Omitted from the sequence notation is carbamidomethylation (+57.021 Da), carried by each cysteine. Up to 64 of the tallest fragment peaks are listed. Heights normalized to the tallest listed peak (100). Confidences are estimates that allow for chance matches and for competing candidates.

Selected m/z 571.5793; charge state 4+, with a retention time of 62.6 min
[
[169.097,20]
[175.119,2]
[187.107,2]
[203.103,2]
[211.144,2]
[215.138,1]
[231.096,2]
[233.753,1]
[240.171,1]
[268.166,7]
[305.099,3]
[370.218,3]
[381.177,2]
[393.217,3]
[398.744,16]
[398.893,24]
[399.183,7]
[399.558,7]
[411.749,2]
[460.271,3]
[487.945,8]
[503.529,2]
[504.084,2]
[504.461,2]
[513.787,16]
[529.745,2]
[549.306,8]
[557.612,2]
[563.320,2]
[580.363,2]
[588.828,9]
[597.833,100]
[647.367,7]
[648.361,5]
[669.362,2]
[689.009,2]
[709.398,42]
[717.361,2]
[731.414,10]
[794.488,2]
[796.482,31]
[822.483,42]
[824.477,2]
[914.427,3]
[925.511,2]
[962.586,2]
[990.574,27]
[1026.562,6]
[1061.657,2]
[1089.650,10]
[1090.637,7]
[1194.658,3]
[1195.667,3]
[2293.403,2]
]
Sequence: (carb)-GLRPLELPAVPATEPGNKKPR
Confidence: high
Modifications: carbamylation on the N-terminus
Chemical formula: C101H171N31O29
Bond coverage: 12 of 20
Taxon: Homo sapiens
Precursor neutral mass: 2282.288 Da
Residues whose order the peaks leave open: G1-R3, P4-L5, P15-P20
Annotated peaks: int. PA = 169.097, y1 = 175.119, int. TE-CO = 203.103, int. PL = 211.144, int. TE = 231.096, int. PAV = 268.166, b3 = 370.218, y7 2+ = 398.744, y11 3+ = 398.893, b7 2+ = 411.749, b8 2+ = 460.271, y14 3+ = 487.945, y9 2+ = 513.787, y10 2+ = 549.306, b5 = 580.363, y11-H2O 2+ = 588.828, y11 2+ = 597.833, y12 2+ = 647.367, b6 = 709.398, y14 2+ = 731.414, a7 = 794.488, y7 = 796.482, b7 = 822.483, y8 = 925.511, b9 = 990.574, y9 = 1026.562, b10 = 1089.650, y11 = 1194.658, y11 13C = 1195.667

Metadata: Species of origin: Homo sapiens. The protease here was trypsin. Peptides were fragmented with HCD.